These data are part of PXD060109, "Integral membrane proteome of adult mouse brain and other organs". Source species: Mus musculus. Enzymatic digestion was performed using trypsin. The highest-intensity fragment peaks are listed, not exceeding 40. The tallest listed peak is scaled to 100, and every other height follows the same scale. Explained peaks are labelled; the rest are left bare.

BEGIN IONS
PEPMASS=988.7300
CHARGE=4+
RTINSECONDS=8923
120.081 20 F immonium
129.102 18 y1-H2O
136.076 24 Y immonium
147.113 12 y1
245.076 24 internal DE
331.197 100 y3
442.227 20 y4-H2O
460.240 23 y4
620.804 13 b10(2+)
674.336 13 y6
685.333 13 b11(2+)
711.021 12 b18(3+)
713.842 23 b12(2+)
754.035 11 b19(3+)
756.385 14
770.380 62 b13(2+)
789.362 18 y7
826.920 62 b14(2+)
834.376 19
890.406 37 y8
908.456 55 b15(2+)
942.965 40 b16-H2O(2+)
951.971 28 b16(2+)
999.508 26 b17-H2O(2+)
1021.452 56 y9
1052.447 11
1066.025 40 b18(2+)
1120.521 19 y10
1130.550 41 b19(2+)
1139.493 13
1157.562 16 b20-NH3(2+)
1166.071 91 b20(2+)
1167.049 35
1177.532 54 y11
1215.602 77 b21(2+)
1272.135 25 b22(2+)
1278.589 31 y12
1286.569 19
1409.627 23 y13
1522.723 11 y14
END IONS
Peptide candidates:
#1 ESQRLENHFVEGLLYSLDEAVIMTGVMTDDVEPSK (very high)
Modified residues: none | Formula: C171H271N43O60S2 | Calculated mass: 3950.8918 Da | Precursor mass error: -0.2 ppm | Share of listed intensity explained: 91% | Protein: Delta(24)-sterol reductase (Dhcr24, Q8VCH6) | Measured neutral mass: 3950.891 Da